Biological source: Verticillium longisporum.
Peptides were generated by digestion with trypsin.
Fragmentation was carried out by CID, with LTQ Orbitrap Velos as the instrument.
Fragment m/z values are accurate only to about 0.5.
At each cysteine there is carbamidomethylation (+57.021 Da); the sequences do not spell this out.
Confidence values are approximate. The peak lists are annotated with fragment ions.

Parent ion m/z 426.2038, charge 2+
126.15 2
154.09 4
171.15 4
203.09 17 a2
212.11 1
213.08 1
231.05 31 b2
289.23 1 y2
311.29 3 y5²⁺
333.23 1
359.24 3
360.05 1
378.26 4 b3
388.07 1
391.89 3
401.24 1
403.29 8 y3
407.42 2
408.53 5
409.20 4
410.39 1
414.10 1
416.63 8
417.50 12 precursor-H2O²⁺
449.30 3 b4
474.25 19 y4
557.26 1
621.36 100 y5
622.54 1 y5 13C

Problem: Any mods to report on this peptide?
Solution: The answer is no.

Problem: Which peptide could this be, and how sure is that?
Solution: TEFANNR [0.99]